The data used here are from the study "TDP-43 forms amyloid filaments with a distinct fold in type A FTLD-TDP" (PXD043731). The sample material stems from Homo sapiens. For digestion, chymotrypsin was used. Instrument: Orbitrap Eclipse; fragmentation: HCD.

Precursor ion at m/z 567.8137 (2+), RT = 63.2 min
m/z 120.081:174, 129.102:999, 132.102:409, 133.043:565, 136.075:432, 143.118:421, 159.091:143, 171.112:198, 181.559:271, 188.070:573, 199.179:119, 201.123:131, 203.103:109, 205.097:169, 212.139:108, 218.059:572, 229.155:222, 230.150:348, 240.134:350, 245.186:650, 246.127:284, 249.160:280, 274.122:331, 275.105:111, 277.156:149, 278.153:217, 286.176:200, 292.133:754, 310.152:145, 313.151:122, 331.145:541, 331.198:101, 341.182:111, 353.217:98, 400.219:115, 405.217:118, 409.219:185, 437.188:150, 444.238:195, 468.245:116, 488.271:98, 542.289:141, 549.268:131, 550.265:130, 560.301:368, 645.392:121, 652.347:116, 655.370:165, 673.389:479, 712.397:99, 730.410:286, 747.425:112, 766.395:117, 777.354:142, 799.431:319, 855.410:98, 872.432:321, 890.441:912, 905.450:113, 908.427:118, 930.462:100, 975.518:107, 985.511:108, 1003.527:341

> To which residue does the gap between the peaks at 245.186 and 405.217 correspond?
For a gap of 160.031, the match is cysteine (C) with carbamidomethylation, with residue mass 160.031.

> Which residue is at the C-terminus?
L/I (leucine or isoleucine).

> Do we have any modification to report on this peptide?
Yes. On the peptide: carbamidomethylation on C8.

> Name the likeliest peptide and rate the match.
TKTTQIGC[Carbamidomethyl]LL - 99%

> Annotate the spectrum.
mz,ion
132.102,y1+
245.186,y2+
405.217,y3+
230.150,b2+
331.198,b3+
560.301,b5+
673.389,b6+
730.410,b7+
890.441,b8+
1003.527,b9+
212.139,b2-H2O+
542.289,b5-H2O+
712.397,b7-H2O+
872.432,b8-H2O+
985.511,b9-H2O+
645.392,a6+
331.145,internal IGC[Carbamidomethyl]
400.219,internal TQIG
133.043,Imm-C(cam)

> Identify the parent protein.
AP-2 complex subunit alpha-2 (AP2A2, O94973), residues 896 to 905.